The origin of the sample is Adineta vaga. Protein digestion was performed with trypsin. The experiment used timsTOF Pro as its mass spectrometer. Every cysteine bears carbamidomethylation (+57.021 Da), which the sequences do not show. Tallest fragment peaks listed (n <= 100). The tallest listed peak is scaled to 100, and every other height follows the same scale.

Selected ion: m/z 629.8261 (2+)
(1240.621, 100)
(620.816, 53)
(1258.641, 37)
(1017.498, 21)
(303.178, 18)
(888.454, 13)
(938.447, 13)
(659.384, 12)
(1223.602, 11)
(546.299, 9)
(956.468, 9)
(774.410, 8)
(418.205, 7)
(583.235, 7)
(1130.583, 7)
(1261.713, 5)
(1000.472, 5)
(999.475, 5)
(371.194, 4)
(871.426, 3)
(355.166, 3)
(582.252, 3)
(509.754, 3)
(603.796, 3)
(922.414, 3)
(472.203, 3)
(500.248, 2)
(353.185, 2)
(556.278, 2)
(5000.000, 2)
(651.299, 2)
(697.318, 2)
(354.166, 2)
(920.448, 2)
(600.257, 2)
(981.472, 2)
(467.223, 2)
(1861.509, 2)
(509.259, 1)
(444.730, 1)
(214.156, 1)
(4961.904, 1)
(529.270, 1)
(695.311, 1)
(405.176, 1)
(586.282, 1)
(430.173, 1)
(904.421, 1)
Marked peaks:
214.156	a2
303.178	y2
353.185	b3-18
354.166	b3-17
371.194	b3
418.205	y3
444.730	y7^2
467.223	b4-18
472.203	LEND internal
500.248	y8-18^2
529.270	y4-17
546.299	y4
582.252	b5-18
583.235	b5-17
600.257	b5
620.816	precursor-18^2
659.384	y5
774.410	y6
871.426	y7-17
888.454	y7
956.468	b8
1000.472	y8-17
1017.498	y8
1130.583	y9
1258.641	precursor
Proposed peptides:
1) QLENDLKDQR: 0.99
PTMs: none; Chemical formula: C51H87N17O20; Error: +5.0 ppm; Intensity explained: 58%; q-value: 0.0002; Order not fixed by the main ion series: Q9-R10